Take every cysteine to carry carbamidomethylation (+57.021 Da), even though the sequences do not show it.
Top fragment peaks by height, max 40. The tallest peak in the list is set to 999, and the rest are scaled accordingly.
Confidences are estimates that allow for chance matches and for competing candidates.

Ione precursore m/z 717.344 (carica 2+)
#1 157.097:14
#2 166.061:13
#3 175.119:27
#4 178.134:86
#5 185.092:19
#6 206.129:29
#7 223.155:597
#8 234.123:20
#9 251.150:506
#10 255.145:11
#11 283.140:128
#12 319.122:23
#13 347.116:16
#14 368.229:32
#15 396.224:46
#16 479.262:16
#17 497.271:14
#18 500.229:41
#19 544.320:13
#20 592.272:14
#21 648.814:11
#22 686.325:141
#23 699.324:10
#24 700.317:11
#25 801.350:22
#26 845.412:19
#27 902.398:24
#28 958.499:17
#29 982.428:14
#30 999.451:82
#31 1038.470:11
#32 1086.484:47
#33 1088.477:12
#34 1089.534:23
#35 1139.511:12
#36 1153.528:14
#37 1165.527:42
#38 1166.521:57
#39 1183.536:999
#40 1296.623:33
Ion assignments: y(10) 1183.536 | a(2) 223.155 | b(2) 251.150 | y(5) 686.325 | y(8) 999.451 | y(10)-H2O 13C 1166.521 | y(9) 1086.484 | y(10)-H2O 1165.527 | y(8)^2 500.229 | y(11) 1296.623 | y(1) 175.119 | y(7) 902.398 | y(6) 801.350 | PS internal 185.092 | y(10)^2 592.272 | y(8)-NH3 982.428 | PS-CO internal 157.097 | y(11)^2 648.814
Plausible peptides:
#1 HLPSPTDSNFYR (high)
Intensity explained: 82% | Cleavages seen: 8 of 11 | Protein: Epidermal growth factor receptor (EGFR, P00533) | Protein positions: 988-999 | Measured neutral mass: 1432.673 Da | Order not fixed by the main ion series: S8-Y11

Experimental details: The sample derives from Homo sapiens. EGFR immunoprecipitation from cell lysates, digestion, LC-MS/MS on a Q Exactive for phosphorylation, ubiquitination and interactor analysis. Conditions of this sample: material: cells; genotype: wild type EGFR; extract: EGFR immunoprecipitate; method: AP-MS, Q Exactive. The method of fragmentation was HCD.